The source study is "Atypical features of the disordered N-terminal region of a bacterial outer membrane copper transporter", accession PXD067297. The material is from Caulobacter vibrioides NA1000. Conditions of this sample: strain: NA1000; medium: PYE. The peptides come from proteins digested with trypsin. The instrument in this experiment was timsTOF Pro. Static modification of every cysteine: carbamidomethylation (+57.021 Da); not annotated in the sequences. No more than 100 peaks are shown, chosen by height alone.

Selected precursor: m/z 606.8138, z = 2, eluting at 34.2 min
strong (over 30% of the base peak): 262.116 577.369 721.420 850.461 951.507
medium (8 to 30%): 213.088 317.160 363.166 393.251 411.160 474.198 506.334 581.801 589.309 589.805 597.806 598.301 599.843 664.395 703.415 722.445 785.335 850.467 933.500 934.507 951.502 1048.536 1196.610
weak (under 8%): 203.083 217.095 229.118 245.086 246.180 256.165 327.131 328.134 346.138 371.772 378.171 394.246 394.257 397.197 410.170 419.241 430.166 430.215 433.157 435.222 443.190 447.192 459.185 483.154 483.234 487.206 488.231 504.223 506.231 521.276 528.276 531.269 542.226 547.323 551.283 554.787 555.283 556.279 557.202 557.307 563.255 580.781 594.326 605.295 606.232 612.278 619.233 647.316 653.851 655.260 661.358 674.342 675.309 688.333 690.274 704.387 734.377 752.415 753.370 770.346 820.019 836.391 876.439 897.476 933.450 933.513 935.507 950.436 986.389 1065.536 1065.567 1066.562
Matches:
1) FNTEGSALFVK 99%
Chemical formula: C56H85N13O17 | Precursor error: -4.6 ppm | Intensity explained: 51% | Cleavages seen: 9 of 10 | Source protein: Nucleotidyltransferase family protein (CCNA_01210, A0A0H3C7D9) | Order not shown by the fragments: V10-K11
What each peak is: 246.180 -> y2; 393.251 -> y3; 506.334 -> y4; 577.369 -> y5; 664.395 -> y6; 721.420 -> y7; 850.467 -> y8; 951.507 -> y9; 1065.567 -> y10; 262.116 -> b2; 363.166 -> b3; 703.415 -> y7-H2O; 704.387 -> y7-NH3; 933.500 -> y9-H2O; 1048.536 -> y10-NH3; 346.138 -> b3-NH3; 474.198 -> b4-H2O; 619.233 -> b6-NH3; 690.274 -> b7-NH3; 950.436 -> b9-NH3; 597.806 -> parent-H2O++; 598.301 -> parent-NH3++; 394.257 -> y3 isotope; 934.507 -> y9-H2O isotope; 935.507 -> y9-H2O 2nd isotope